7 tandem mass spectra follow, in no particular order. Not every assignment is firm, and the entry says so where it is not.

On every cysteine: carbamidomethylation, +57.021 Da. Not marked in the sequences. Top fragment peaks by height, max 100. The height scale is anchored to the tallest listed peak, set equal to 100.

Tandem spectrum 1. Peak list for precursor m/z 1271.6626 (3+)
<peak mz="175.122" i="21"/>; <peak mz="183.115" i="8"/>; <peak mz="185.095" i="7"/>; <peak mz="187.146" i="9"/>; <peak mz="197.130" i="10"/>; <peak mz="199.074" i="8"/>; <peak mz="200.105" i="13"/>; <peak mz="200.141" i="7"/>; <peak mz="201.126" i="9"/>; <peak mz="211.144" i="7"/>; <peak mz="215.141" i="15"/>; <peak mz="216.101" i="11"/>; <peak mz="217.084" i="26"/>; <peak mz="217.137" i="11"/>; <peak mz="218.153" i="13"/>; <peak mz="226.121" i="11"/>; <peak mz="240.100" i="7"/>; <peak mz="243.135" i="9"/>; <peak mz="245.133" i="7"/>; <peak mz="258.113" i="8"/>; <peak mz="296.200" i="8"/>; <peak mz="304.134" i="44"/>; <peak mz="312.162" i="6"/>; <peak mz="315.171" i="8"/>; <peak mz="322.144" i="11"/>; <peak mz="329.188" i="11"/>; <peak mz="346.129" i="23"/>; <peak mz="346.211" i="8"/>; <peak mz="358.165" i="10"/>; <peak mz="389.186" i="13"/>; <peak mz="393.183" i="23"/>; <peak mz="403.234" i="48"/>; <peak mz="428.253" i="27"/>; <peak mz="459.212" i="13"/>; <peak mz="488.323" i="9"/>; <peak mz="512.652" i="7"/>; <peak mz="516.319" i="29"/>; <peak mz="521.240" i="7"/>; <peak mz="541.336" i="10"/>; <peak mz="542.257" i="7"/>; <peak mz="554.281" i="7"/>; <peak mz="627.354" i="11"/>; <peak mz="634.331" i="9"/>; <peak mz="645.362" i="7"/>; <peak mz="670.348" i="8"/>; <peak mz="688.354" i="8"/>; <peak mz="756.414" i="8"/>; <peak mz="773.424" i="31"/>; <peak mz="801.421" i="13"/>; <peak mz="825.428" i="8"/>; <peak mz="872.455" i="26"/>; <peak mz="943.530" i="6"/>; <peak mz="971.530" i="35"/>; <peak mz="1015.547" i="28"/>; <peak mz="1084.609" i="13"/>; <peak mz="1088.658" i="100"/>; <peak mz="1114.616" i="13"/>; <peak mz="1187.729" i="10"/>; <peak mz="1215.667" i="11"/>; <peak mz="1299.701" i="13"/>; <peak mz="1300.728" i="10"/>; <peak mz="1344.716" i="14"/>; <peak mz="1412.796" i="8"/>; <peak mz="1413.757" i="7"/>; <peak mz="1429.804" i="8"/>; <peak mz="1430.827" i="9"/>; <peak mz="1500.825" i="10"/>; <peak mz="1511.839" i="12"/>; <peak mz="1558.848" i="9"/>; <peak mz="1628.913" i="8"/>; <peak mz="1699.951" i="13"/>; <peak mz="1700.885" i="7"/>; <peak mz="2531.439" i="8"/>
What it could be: unknown

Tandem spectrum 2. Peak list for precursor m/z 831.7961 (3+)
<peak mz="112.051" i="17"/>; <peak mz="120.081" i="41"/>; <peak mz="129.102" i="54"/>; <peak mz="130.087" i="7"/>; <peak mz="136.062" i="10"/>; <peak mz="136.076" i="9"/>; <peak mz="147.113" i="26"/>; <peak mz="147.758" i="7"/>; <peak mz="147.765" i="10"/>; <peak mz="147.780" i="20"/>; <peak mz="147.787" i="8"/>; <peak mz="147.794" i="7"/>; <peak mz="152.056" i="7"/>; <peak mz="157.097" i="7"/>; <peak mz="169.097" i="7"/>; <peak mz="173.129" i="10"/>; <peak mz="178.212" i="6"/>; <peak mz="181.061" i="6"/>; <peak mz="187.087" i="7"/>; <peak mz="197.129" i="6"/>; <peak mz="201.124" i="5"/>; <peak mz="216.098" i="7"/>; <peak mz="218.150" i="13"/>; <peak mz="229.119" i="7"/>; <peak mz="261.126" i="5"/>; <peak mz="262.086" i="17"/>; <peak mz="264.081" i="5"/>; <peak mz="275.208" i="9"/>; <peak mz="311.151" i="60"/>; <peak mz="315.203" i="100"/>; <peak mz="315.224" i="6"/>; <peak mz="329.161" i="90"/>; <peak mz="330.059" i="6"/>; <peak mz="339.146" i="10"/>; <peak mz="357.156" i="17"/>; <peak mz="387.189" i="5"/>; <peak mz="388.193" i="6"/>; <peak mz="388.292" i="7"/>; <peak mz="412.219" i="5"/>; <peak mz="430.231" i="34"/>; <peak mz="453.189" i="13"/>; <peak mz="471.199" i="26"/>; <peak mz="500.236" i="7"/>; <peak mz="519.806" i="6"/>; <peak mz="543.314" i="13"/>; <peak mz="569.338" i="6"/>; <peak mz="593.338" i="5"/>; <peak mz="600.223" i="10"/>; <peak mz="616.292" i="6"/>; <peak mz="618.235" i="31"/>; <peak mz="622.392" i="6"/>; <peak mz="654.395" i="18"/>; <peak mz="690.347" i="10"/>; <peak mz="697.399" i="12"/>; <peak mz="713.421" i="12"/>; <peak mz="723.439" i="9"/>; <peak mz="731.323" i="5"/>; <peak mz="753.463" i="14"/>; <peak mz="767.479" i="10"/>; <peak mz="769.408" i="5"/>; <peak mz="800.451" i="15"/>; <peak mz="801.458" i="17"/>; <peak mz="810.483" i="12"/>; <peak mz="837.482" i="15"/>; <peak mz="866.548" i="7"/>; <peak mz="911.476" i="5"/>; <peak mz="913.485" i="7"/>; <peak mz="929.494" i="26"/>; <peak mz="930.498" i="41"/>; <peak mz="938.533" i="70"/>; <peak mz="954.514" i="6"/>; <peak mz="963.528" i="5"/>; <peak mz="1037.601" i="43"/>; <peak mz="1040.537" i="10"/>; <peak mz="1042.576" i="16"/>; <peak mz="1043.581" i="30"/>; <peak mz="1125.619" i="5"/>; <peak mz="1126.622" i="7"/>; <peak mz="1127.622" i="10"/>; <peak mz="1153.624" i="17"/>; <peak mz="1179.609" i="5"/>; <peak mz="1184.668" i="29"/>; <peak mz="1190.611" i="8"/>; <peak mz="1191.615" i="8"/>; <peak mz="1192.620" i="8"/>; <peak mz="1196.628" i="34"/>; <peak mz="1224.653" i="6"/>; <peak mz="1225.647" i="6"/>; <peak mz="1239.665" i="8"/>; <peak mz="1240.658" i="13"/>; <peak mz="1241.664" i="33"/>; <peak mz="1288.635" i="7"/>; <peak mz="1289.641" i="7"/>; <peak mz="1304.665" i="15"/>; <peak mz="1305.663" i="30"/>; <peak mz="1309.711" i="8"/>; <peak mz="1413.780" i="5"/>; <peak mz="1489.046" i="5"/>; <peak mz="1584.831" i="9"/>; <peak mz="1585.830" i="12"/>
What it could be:
- (+42.01)-IGN(+0.98)KIQLVGDDLFVTNTSFLKK (probable, 85%)
- (+42.01)-IGNKIQ(+0.98)LVGDDLFVTNTSFLKK (unlikely, 15%)
Explained intensity: 26%
Ions assigned under the best match: 120.081 (immonium F) | 129.102 (y1-H2O) | 130.087 (y1-NH3) | 147.113 (y1) | 275.208 (y2) | 388.292 (y3) | 569.338 (b5) | 622.392 (y5) | 723.439 (y6) | 810.483 (b7) | 837.482 (y7) | 938.533 (y8) | 954.514 (y17-NH3++) | 1037.601 (y9) | 1184.668 (y10) | 1196.628 (b11) | 1309.711 (b12) | 1584.831 (y14) | 1585.830 (y14 iso1)

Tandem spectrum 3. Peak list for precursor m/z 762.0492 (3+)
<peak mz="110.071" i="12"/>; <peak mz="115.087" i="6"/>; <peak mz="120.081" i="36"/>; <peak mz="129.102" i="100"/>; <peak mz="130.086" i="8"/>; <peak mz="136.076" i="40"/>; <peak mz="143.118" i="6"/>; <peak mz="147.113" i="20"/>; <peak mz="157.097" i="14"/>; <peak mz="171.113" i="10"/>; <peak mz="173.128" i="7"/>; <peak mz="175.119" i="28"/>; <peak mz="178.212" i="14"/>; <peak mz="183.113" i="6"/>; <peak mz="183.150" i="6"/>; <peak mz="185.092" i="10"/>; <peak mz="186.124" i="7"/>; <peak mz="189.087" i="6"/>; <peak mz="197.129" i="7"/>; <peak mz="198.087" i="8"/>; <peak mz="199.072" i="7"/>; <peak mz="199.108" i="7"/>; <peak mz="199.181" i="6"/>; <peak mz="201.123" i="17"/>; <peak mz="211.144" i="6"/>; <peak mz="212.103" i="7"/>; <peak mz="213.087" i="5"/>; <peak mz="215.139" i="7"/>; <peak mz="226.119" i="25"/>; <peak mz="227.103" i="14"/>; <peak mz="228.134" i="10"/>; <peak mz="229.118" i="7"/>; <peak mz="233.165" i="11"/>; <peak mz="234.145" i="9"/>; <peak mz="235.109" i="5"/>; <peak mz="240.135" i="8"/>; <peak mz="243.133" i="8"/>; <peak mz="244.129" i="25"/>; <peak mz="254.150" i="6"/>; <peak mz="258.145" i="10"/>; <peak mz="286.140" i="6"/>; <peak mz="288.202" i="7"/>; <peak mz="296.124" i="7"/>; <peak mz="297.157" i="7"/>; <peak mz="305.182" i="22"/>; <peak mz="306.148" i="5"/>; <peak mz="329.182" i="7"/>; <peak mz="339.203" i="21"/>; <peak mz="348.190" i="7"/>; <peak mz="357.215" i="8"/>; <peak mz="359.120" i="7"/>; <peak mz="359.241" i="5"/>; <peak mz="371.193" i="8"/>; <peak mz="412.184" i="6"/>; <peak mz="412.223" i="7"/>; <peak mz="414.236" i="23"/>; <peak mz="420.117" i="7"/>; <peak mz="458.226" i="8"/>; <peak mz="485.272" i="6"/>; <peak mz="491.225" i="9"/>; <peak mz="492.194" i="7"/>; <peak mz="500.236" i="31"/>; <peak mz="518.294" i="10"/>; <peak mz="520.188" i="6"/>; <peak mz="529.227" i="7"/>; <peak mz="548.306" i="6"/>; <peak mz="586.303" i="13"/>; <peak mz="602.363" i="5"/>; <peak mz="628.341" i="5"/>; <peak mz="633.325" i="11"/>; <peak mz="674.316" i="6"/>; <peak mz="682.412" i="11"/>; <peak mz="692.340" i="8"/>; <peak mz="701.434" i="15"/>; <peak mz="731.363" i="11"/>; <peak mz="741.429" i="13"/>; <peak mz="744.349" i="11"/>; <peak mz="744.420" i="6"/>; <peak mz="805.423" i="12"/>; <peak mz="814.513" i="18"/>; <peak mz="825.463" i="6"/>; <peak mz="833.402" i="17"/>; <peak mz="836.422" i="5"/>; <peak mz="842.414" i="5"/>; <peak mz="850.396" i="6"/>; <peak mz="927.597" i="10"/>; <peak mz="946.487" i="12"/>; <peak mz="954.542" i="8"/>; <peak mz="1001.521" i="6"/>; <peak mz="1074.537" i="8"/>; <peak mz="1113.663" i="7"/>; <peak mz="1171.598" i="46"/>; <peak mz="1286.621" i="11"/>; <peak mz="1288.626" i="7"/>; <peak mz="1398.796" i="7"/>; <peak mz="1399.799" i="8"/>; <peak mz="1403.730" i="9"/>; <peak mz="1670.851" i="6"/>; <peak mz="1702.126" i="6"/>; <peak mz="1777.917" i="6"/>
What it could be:
- (+42.01)-ISLGAEPSSLDPQLAEDNVASK isolated at M+1 (confident, 99%)
Explained intensity: 27%
Ions assigned: 129.102 (y1-H2O) | 130.086 (y1-NH3) | 147.113 (y1) | 215.139 (a2) | 234.145 (y2) | 243.133 (b2) | 305.182 (y3) | 518.294 (y5) | 586.303 (y11++) | 633.325 (y6) | 744.349 (y7-H2O) | 833.402 (y8) | 946.487 (y9) | 1074.537 (y10) | 1171.598 (y11) | 1286.621 (y12)

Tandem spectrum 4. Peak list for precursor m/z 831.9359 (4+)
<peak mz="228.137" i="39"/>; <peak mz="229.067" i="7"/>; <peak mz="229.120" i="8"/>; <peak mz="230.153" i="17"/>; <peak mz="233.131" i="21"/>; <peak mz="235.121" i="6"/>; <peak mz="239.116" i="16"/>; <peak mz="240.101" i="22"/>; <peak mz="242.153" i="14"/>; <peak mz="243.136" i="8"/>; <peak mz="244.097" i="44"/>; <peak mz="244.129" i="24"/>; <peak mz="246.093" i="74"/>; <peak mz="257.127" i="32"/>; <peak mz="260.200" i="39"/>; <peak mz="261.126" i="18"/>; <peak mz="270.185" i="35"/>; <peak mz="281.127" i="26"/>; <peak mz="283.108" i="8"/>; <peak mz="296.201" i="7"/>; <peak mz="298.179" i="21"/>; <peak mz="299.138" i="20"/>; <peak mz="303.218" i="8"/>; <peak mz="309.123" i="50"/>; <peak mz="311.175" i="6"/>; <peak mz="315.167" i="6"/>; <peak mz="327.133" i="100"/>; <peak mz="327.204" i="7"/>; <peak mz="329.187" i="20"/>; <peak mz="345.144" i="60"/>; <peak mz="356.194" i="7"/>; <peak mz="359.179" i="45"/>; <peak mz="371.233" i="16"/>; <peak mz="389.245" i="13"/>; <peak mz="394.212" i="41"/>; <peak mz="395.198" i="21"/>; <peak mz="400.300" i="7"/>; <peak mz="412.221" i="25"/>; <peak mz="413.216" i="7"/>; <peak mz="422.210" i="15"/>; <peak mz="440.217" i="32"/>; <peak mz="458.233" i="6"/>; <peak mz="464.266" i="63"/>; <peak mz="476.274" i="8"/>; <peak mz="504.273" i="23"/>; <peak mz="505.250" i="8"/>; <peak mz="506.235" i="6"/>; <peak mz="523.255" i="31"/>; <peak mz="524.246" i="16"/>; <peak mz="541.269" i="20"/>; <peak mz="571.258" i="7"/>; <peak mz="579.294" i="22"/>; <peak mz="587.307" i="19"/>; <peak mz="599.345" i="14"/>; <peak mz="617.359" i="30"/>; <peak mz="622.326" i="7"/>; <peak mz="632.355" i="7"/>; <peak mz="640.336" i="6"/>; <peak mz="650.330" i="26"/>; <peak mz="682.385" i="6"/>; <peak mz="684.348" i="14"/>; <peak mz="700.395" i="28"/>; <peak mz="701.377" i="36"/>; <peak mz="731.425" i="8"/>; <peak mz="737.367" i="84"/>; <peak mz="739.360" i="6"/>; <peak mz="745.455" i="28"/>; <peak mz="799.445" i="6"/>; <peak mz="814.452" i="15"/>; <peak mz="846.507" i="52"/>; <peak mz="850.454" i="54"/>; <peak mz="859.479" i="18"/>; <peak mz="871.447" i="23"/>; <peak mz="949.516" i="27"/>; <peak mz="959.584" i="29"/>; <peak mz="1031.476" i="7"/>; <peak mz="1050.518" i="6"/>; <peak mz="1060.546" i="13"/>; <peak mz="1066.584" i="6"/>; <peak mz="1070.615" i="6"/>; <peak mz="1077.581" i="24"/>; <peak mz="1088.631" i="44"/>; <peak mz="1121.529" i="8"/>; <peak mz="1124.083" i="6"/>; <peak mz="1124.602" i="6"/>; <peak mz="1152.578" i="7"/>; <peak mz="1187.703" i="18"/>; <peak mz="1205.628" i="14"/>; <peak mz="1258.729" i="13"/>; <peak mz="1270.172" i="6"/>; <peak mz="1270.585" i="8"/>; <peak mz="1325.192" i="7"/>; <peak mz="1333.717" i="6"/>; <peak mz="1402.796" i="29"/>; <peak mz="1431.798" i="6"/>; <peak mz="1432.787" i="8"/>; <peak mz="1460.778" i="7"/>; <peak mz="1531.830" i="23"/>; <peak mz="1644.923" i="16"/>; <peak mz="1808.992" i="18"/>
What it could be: no reliable match

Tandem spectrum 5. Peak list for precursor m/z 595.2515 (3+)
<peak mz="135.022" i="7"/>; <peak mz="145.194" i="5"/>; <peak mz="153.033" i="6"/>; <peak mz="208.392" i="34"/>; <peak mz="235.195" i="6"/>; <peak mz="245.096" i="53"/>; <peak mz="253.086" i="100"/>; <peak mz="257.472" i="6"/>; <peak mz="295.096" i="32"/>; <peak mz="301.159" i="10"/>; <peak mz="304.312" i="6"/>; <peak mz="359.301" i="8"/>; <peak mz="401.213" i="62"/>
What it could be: unassigned

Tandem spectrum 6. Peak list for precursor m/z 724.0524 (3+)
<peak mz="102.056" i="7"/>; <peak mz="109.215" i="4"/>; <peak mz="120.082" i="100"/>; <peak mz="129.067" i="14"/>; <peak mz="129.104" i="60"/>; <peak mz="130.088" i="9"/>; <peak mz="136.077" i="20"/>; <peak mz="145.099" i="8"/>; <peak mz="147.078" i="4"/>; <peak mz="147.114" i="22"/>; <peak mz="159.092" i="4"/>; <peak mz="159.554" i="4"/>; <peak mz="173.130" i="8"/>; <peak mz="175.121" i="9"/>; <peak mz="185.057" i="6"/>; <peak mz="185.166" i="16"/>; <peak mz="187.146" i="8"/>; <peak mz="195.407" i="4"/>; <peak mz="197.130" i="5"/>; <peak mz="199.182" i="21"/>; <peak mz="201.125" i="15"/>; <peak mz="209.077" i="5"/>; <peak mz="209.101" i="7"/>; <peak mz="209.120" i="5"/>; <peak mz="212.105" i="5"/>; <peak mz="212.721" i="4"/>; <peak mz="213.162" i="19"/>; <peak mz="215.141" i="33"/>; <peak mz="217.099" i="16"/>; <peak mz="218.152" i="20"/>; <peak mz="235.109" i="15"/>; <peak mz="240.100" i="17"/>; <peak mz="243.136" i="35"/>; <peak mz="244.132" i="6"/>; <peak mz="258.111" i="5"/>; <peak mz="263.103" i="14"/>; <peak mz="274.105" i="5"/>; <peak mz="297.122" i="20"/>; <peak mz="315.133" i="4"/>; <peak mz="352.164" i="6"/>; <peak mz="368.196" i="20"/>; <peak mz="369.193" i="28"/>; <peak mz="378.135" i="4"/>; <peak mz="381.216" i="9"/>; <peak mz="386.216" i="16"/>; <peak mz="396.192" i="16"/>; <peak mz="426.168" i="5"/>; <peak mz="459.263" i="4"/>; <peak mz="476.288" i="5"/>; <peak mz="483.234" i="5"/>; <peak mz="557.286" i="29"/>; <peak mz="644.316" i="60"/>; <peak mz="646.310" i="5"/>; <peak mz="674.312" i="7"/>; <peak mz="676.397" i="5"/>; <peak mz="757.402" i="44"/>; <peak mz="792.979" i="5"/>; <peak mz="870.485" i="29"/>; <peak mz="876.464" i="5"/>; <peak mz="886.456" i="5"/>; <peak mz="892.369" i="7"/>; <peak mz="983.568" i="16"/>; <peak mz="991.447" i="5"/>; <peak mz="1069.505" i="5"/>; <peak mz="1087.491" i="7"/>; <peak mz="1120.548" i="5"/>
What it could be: none found

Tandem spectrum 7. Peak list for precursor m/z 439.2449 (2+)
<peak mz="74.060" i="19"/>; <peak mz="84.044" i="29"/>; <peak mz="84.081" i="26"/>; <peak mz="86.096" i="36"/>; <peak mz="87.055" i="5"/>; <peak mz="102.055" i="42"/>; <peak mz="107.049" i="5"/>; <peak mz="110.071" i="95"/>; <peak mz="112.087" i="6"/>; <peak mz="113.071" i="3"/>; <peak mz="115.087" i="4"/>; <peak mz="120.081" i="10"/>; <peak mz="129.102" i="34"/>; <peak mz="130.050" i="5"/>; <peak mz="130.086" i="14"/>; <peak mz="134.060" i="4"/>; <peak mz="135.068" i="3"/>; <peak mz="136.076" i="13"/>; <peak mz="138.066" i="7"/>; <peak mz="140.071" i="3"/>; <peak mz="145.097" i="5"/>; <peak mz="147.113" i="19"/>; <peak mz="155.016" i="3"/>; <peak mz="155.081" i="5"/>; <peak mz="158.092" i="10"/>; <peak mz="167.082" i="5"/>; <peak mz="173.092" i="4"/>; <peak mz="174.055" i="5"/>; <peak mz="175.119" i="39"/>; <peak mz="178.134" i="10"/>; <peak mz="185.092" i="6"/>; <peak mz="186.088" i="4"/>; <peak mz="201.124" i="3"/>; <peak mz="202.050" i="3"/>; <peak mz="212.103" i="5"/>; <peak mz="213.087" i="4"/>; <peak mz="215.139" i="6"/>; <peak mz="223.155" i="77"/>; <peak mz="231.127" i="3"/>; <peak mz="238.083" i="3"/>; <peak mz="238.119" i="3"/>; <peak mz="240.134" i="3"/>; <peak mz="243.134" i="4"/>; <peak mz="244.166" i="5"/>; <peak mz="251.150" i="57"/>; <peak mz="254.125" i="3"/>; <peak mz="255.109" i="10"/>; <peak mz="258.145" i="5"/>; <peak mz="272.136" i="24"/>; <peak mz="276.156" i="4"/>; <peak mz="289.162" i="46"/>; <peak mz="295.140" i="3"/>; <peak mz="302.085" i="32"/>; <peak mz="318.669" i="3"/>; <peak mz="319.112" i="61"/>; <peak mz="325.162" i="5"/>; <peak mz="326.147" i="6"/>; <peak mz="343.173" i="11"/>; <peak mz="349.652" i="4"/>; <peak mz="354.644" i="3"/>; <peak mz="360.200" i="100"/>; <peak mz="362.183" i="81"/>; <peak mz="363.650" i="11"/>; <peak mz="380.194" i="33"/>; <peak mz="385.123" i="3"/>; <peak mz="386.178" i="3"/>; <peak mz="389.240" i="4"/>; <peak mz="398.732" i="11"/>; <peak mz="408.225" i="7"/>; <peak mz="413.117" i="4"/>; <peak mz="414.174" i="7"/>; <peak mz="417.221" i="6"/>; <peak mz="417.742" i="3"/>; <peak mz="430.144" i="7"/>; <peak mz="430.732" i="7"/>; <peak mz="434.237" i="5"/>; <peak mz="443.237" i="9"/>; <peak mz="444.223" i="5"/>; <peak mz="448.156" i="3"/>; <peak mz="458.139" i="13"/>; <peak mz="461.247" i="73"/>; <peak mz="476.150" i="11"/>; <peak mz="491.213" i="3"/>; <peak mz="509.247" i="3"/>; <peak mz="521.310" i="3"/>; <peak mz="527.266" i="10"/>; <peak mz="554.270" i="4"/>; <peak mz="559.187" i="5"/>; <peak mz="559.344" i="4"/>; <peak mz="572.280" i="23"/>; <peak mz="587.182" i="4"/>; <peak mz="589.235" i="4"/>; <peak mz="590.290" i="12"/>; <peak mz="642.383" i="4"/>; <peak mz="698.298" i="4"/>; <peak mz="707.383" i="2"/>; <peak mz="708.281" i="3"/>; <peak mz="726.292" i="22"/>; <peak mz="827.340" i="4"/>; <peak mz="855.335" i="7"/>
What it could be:
- LVM(+15.99)TKNR (probable, 90%)
Explained intensity: 33%
Ions assigned: 74.060 (immonium T) | 84.081 (immonium K-NH3) | 86.096 (immonium L/I) | 87.055 (immonium N) | 112.087 (immonium R-NH3) | 158.092 (y1-NH3) | 175.119 (y1) | 251.150 (y4-NH3++) | 272.136 (y2-NH3) | 289.162 (y2) | 360.200 (b3) | 430.732 (parent-NH3++) | 443.237 (b4-H2O) | 461.247 (b4)

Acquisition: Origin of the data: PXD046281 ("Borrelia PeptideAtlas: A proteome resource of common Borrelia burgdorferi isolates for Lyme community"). Species sampled: Borreliella burgdorferi. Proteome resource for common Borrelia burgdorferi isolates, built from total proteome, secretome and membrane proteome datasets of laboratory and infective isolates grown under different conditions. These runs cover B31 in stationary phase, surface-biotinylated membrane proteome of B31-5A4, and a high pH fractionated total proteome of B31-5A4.